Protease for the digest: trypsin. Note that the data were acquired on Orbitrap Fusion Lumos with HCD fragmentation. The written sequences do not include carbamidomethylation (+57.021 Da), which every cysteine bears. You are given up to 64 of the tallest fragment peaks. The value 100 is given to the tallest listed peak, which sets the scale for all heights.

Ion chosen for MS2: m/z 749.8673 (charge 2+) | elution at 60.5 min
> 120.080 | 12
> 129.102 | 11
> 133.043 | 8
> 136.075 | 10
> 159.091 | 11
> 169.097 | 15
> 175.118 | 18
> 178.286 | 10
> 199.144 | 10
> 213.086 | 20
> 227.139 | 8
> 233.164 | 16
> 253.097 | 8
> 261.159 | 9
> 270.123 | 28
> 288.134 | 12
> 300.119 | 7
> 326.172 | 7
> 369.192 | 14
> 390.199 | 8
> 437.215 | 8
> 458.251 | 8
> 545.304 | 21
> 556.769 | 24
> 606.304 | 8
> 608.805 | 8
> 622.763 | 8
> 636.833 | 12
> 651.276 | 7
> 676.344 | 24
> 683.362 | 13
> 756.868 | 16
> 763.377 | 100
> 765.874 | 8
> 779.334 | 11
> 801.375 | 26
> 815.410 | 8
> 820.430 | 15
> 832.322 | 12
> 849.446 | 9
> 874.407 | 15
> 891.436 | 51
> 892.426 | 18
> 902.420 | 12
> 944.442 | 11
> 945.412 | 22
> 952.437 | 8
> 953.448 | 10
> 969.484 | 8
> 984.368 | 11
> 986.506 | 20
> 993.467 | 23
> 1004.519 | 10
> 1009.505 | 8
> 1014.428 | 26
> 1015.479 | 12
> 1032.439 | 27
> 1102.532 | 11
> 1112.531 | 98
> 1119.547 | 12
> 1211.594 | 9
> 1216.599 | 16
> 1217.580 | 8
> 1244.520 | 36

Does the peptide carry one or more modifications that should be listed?
No, nothing to report.

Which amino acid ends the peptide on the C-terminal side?
Arginine, R.

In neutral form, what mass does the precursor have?
Mass (neutral) 1497.720 Da, computed as (m/z − 1.00728) × 2.

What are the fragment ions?
175.118 = y1, 458.251 = y3, 683.362 = y5, 944.442 = y7, 1015.479 = y8, 1112.531 = y9, 556.769 = y9++, 1211.594 = y10, 606.304 = y10++, 288.134 = b2, 270.123 = b2-H2O, 369.192 = b3-H2O, 133.043 = immonium C(cam), 159.091 = immonium W

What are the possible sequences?
WTVPATCPQPWR
Chance of being right: 0.99

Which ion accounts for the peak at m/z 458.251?
m/z 458.251: y3, the last 3 residues (PWR), charge 1+.

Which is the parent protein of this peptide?
Ectoderm-neural cortex protein 1 (ENC1, O14682), residues 472 to 483.

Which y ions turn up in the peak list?
y1, y3, y5, y7, y8, y9 and y10.

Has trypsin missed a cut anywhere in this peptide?
No, none.